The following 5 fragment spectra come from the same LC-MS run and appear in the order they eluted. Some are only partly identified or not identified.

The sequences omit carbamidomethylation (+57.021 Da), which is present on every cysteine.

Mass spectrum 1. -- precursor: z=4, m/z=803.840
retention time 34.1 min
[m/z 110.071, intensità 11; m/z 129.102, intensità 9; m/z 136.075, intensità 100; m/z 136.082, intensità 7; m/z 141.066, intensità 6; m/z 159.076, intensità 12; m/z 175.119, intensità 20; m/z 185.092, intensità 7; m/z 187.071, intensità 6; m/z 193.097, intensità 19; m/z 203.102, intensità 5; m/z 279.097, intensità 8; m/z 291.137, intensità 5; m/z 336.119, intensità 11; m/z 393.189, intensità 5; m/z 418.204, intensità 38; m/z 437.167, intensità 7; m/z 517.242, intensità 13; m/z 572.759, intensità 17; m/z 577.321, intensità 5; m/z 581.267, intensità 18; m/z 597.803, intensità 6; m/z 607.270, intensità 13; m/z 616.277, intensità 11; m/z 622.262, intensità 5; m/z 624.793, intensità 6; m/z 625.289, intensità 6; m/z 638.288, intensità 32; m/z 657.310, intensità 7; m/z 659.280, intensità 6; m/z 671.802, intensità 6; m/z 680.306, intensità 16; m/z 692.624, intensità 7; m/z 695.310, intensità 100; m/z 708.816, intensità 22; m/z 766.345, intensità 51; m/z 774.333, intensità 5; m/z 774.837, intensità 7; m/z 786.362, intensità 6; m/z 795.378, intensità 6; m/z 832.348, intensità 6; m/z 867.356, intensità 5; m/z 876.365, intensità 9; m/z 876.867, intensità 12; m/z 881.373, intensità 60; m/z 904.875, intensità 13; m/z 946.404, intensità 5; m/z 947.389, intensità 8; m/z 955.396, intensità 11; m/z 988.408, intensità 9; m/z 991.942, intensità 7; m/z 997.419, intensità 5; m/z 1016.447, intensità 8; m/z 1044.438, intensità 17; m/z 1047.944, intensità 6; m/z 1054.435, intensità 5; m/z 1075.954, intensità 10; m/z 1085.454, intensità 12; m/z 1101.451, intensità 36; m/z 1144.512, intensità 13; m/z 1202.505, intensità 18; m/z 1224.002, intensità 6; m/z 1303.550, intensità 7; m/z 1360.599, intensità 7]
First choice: LPGHHDQSSGQSQGMGM[Oxidation]GTTTGYDAGGYGGER - 0.90; LPGHHDQSSGQSQGM[Oxidation]GMGTTTGYDAGGYGGER - 0.05
Monoisotopic mass: 3211.3320 Da
Intensity explained: 81%
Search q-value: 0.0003
Measured neutral mass: 3211.331 Da
Peak annotations (first sequence): [(110.071, "H immonium"), (136.075, "Y immonium"), (141.066, "int(GT-H2O)"), (159.076, "int(GT)"), (175.119, "y1"), (185.092, "int(TT-H2O)"), (187.071, "int(DA)"), (203.102, "int(TT)"), (279.097, "int(YD)"), (291.137, "y5^2"), (336.119, "int(GYD)"), (393.189, "b7^2"), (418.204, "y4"), (437.167, "int(TGYD)"), (572.759, "b11^2"), (581.267, "y5"), (607.270, "b12-H2O^2"), (616.277, "b12^2"), (638.288, "y6"), (657.310, "b6"), (680.306, "b13^2"), (695.310, "y7"), (708.816, "b14^2"), (766.345, "y8"), (774.333, "b15^2"), (774.837, "b15^2+i"), (867.356, "b17-H2O^2"), (876.365, "b17^2"), (876.867, "b17^2+i"), (881.373, "y9"), (904.875, "b18^2"), (955.396, "b19^2"), (1016.447, "b10"), (1044.438, "y10"), (1075.954, "b22-H2O^2"), (1101.451, "y11"), (1144.512, "b11"), (1202.505, "y12"), (1224.002, "b24^2"), (1303.550, "y13")]

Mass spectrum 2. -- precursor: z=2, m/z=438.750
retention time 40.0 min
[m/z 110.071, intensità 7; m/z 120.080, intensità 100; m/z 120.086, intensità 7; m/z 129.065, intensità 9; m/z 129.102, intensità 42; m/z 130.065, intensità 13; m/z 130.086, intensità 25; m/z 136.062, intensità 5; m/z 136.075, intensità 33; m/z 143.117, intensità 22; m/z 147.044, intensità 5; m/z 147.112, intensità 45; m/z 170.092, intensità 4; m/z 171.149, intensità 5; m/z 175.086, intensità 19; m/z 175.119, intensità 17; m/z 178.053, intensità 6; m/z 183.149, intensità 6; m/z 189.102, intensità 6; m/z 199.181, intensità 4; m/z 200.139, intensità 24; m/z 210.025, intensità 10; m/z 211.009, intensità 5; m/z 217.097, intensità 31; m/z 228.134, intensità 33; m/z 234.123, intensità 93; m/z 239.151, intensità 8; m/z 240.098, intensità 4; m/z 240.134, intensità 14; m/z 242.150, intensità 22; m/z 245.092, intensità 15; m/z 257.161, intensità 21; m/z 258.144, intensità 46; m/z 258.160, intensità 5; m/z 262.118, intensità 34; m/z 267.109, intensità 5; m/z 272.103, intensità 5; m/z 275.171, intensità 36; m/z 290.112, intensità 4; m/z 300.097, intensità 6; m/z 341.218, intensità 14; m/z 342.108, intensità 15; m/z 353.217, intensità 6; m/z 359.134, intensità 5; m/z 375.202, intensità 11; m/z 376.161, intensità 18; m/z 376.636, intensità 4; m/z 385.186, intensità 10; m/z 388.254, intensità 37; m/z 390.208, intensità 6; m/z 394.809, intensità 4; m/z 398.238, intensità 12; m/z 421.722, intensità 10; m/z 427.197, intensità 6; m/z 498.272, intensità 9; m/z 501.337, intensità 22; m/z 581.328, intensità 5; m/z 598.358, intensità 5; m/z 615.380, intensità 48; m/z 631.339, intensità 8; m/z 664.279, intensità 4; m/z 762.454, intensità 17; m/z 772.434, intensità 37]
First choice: NFNIIQK - 0.35; NFNILQK - 0.30; NFNLLQK - 0.30
Measured neutral mass: 875.485 Da
Peak annotations (first sequence): [(120.080, "F immonium"), (129.102, "y1-H2O"), (130.086, "y1-NH3"), (147.112, "y1"), (200.139, "int(NI-CO)"), (228.134, "int(NI)"), (234.123, "a2"), (242.150, "int(IQ)"), (245.092, "b2-NH3"), (257.161, "y2-H2O"), (258.144, "y2-NH3"), (262.118, "b2"), (275.171, "y2"), (341.218, "int(NII)"), (359.134, "b3-NH3"), (375.202, "int(FNI)"), (376.161, "b3"), (388.254, "y3"), (501.337, "y4"), (598.358, "y5-NH3"), (615.380, "y5"), (762.454, "y6")]

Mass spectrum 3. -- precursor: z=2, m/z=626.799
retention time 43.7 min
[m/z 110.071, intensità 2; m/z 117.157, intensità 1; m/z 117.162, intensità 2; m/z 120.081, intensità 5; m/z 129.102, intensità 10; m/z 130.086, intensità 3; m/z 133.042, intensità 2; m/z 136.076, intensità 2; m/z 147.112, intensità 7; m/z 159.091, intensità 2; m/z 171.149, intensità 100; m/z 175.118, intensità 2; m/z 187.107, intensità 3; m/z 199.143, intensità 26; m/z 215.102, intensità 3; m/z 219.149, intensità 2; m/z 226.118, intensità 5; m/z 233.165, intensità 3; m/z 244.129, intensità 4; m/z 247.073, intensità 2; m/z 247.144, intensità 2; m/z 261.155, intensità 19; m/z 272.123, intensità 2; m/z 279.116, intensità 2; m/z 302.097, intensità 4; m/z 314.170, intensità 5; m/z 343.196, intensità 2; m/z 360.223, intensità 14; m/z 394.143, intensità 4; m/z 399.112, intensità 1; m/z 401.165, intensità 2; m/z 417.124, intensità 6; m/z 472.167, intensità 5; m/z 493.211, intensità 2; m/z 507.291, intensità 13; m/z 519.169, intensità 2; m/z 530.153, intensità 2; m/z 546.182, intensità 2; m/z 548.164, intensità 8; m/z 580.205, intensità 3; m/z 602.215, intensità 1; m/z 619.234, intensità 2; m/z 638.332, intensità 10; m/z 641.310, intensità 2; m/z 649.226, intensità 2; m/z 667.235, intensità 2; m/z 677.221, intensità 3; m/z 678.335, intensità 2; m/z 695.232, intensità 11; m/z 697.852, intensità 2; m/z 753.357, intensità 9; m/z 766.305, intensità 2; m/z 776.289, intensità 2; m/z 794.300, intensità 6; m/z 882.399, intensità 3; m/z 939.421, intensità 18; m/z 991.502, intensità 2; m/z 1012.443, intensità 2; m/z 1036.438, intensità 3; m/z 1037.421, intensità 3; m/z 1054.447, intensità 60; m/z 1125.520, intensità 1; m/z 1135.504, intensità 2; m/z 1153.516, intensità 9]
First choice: VVDGEDMFVNK - 0.99
Monoisotopic mass: 1251.5805 Da
Intensity explained: 81%
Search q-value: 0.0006
From protein: NADP-dependent oxidoreductase domain-containing protein (HID58_008082, A0ABQ8DNM9)
Taxon: Brassica napus
Measured neutral mass: 1251.583 Da
Peak annotations: [(120.081, "F immonium"), (129.102, "y1-H2O"), (130.086, "y1-NH3"), (147.112, "y1"), (171.149, "a2"), (187.107, "int(VD-CO)"), (199.143, "b2"), (215.102, "int(VD)"), (219.149, "int(FV-CO)"), (244.129, "y2-NH3"), (247.073, "int(DM)"), (247.144, "int(FV)"), (261.155, "y2"), (272.123, "int(VDG)"), (279.116, "int(MF)"), (302.097, "int(DGE)"), (314.170, "b3"), (343.196, "y3-NH3"), (360.223, "y3"), (394.143, "int(DMF)"), (401.165, "int(VDGE)"), (417.124, "int(DGED)"), (493.211, "int(DMFV)"), (507.291, "y4"), (638.332, "y5"), (753.357, "y6"), (882.399, "y7"), (939.421, "y8"), (1036.438, "y9-H2O"), (1037.421, "y9-NH3"), (1054.447, "y9"), (1135.504, "y10-H2O"), (1153.516, "y10")]

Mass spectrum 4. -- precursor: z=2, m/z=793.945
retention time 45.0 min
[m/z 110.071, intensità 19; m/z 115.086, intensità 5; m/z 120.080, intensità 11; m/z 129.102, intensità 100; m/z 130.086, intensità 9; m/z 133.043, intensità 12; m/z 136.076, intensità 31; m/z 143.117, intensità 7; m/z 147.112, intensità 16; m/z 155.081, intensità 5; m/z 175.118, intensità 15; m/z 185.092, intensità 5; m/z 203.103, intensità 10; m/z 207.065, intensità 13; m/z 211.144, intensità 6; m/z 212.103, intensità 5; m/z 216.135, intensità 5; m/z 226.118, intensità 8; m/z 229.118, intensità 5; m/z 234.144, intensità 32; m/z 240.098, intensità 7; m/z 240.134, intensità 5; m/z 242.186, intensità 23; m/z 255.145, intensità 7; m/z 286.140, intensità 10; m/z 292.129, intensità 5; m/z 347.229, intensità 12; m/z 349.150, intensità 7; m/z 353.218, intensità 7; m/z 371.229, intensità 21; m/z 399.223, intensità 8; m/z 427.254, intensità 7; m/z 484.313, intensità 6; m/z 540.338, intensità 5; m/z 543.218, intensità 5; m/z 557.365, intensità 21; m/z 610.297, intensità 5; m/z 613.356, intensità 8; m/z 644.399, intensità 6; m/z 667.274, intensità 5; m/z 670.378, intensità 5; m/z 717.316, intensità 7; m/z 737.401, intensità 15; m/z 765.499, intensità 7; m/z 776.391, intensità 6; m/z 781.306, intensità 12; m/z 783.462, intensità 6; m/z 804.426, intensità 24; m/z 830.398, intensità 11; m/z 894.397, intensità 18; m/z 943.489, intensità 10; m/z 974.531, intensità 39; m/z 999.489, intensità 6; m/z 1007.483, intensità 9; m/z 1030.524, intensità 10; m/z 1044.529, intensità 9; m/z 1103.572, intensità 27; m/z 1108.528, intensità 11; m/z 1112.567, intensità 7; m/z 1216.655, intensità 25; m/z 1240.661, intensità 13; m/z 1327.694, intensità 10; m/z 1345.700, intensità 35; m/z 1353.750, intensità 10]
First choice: LKELEGICSPIISK - 0.99
Monoisotopic mass: 1585.8749 Da
Intensity explained: 63%
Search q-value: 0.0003
Measured neutral mass: 1585.875 Da
Peak annotations: [(129.102, "y1-H2O"), (130.086, "y1-NH3"), (133.043, "C(cam) immonium"), (147.112, "y1"), (185.092, "int(SP)"), (211.144, "int(PI)"), (216.135, "y2-H2O"), (234.144, "y2"), (242.186, "b2"), (347.229, "y3"), (353.218, "b3-H2O"), (371.229, "b3"), (484.313, "b4"), (540.338, "y5-NH3"), (557.365, "y5"), (613.356, "b5"), (644.399, "y6"), (670.378, "b6"), (737.401, "y13^2"), (783.462, "b7"), (804.426, "y7"), (943.489, "b8"), (974.531, "y9"), (1030.524, "b9"), (1103.572, "y10"), (1216.655, "y11"), (1240.661, "b11"), (1327.694, "y12-H2O"), (1345.700, "y12"), (1353.750, "b12")]

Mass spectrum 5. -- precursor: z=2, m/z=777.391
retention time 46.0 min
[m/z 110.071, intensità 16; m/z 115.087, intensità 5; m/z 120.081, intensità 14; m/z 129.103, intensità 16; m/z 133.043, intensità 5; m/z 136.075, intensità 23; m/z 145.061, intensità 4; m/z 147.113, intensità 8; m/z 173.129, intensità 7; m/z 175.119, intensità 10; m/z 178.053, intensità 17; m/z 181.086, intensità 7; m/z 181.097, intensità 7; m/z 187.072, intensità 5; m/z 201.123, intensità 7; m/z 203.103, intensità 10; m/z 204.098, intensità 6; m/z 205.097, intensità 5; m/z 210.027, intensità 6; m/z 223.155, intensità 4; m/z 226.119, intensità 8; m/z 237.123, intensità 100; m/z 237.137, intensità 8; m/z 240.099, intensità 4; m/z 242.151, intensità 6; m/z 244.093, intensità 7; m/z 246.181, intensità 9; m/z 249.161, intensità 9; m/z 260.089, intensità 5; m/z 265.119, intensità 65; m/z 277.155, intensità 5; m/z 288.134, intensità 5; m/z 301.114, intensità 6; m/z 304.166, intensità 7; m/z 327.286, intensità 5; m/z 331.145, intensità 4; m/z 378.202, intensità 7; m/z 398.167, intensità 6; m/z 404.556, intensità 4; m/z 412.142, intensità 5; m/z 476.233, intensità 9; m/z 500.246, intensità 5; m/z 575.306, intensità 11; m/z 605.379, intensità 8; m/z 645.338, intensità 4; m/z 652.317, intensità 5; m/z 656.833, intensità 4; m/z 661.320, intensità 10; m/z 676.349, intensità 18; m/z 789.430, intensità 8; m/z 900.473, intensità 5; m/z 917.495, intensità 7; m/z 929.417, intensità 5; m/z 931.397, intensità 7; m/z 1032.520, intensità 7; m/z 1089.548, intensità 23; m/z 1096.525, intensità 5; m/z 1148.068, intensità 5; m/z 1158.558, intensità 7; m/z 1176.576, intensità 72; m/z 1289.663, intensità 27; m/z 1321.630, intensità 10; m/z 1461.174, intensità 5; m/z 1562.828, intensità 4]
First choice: TYISGDQLTVDDVK - 0.99
Monoisotopic mass: 1552.7621 Da
Intensity explained: 66%
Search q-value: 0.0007
From protein: (rape) hypothetical protein (DARMORV10_A10P20200.1, A0A817BMU5)
Taxon: Brassica napus
Measured neutral mass: 1552.767 Da
Peak annotations: [(129.103, "y1-H2O"), (136.075, "Y immonium"), (145.061, "int(SG)"), (147.113, "y1"), (173.129, "int(IS-CO)"), (201.123, "int(IS)"), (237.123, "a2"), (242.151, "int(QL)"), (244.093, "int(DQ)"), (246.181, "y2"), (249.161, "int(YI-CO)"), (260.089, "int(SGD)"), (265.119, "b2"), (277.155, "int(YI)"), (301.114, "int(GDQ)"), (378.202, "b3"), (476.233, "y4"), (575.306, "y5"), (645.338, "y12^2"), (676.349, "y6"), (789.430, "y7"), (900.473, "y8-NH3"), (917.495, "y8"), (1032.520, "y9"), (1089.548, "y10"), (1158.558, "y11-H2O"), (1176.576, "y11"), (1289.663, "y12")]

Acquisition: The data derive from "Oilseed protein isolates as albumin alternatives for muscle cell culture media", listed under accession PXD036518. Sample conditions: organism: Brassica napus; material: rapeseed protein isolate; extract: alkaline extraction, acid precipitation, soluble at pH 7.2, ultrafiltration 3 kDa. The proteins were cleaved with trypsin. MS/MS on Orbitrap Exploris 480, fragmentation by HCD.